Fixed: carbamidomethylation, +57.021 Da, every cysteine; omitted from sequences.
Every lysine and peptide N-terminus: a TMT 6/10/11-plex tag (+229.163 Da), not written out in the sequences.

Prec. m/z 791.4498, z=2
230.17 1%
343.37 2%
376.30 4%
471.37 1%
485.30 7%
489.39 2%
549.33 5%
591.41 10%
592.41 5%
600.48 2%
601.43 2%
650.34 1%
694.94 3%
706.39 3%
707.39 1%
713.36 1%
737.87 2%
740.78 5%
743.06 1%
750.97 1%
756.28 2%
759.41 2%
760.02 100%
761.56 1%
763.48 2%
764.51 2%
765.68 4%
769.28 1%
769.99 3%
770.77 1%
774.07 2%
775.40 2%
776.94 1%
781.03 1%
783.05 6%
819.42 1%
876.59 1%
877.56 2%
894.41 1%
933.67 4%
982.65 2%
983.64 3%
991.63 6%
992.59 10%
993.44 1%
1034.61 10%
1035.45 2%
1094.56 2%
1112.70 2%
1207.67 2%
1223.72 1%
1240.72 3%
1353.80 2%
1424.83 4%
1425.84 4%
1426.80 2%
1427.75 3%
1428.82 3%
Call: LQEYIDSQK [fairly high, 90%]
Modifications: only the fixed ones
Formula: C65[13C]8H118N14[15N]2O22
Theoretical neutral mass: 1580.8816 Da
Explained intensity: 13%
Bonds covered: 5 of 8
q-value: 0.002
From protein: Centromere-associated protein E (CENPE, Q02224)
Taxon: Homo sapiens
Residues the ladder does not order: L1-E3, S7-Q8
Annotated peaks: 591.41 = y3, 991.63 = b6, 376.30 = y1, 706.39 = y4, 600.48 = b3, 1094.56 = y7-NH3, 763.48 = b4, 982.65 = y6, 876.59 = b5, 707.39 = y4+i

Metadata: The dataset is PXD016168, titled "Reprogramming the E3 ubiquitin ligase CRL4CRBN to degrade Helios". Source species: Homo sapiens. Sample conditions: run type: fraction series; strain: Jurkat; material: cells; health: T-cell acute lymphoblastic leukemia cell line; time: 4 hours; tmt channels: vehicle (DMSO) x3, ALV1 1 µM, ALV2 1 µM; fraction: 22. The peptides come from proteins digested with trypsin. Fragmentation: CID; instrument: Orbitrap Fusion Lumos. Fragments were measured at unit resolution, so match them within 0.5 m/z.